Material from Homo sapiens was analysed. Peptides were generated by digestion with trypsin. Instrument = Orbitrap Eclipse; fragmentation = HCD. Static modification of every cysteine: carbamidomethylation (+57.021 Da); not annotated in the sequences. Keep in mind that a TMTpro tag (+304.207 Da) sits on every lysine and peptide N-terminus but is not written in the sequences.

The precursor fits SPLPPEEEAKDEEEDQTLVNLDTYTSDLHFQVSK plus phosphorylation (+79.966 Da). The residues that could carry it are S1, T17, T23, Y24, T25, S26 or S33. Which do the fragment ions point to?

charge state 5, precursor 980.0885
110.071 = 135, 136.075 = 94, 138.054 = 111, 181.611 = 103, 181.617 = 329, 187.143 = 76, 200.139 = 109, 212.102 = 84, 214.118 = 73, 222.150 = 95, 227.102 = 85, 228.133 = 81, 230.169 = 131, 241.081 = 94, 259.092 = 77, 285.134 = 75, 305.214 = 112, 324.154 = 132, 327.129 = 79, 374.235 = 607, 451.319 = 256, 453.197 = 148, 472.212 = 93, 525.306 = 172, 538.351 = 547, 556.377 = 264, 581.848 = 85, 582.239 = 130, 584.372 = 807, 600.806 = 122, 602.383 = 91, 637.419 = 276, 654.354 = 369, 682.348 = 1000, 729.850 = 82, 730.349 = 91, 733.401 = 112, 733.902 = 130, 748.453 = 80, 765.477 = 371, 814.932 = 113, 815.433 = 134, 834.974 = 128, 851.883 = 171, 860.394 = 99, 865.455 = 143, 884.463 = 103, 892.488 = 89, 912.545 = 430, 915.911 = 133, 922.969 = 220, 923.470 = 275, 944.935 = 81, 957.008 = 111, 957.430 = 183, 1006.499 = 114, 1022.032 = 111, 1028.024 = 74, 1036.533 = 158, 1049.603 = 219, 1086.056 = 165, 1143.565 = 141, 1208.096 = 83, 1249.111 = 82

The site turns out to be S1: S[Phospho]PLPPEEEAKDEEEDQTLVNLDTYTSDLHFQVSK. b1 at 472.212 and b3 at 682.348: consistent with S1, not with T17. On the basis of b3 at 682.348, y13++ at 922.969 and y15++ at 1036.533, the site that fits is S1, not T23. b3 at 682.348, y13++ at 922.969 and y15++ at 1036.533 can be matched with the modification on S1, but not with it on Y24.

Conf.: near certain
Annotation:
110.071	imm H
136.075	imm Y
200.139	internal-NL-CO
214.118	internal-VN
227.102	internal-PE
228.133	internal-NL
241.081	internal-EE-H2O
259.092	internal-EE
285.134	internal-HF
305.214	cleaved tag
324.154	internal-PPE
374.235	y4-H2O++
451.319	y1
453.197	internal-PPEE
472.212	b1
525.306	y6++
538.351	y2
581.848	y7++
582.239	internal-PPEEE
584.372	b3-H3PO4
637.419	y3
654.354	a3
682.348	b3
733.401	y10++
733.902	y10++ isotope
748.453	y4-NH3
765.477	y4
814.932	y11++
815.433	y11++ isotope
834.974	b10-H3PO4++
865.455	y12++
892.488	b11-H3PO4++
912.545	y5
922.969	y13++
923.470	y13++ isotope
957.008	b12-H3PO4++
1028.024	y15-NH3++
1036.533	y15++
1049.603	y6
1143.565	b15-H3PO4++